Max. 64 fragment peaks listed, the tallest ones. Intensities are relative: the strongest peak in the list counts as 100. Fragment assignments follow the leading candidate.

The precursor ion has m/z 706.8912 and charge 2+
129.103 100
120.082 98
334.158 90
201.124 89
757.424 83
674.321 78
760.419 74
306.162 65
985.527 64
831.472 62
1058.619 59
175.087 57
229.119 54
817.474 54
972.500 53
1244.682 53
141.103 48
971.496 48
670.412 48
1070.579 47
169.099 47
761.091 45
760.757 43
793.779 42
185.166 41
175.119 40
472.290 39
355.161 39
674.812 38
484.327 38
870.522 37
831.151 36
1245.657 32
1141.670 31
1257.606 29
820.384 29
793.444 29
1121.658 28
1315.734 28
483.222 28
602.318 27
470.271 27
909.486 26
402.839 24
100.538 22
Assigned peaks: y1 +R (175.119) | y4 +PVL (484.327) | y5 +W (670.412) | y6 +F (817.474) | y9 +GAL (1058.619) | y11 +GE (1244.682) | y12 +A (1315.734) | b2 +PA (169.099) | b4 +GE (355.161) | b6 +GA (483.222) | a2 (141.103) | imm. F (120.082)
Sequence: PAGEGALFWPVLR
Certainty: almost certain, 99%
Modified residues: none
Elemental formula: C68H101N17O16
Precursor mass error: +4.7 ppm
Bond coverage: 8 of 12
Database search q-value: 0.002
Protein: SNF2 family N-terminal domain-containing protein (SAMN02745219_00717, A0A1M6CQ88)
Protein positions: 1198-1210
Order taken from the database: G3-E4, G5-A6, P10-L12

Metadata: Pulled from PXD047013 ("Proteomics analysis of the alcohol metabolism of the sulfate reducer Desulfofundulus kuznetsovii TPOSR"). The sample was sourced from Desulfofundulus sp. TPOSR. The sample: strain: TPOSR (DSM 110707); genome: GCF_011393055.1; material: cells; treatment: lactate (20 mM) as electron donor; time: mid-exponential phase. The sample was digested using trypsin. Instrument: Orbitrap Exploris 480 (fragmentation by HCD).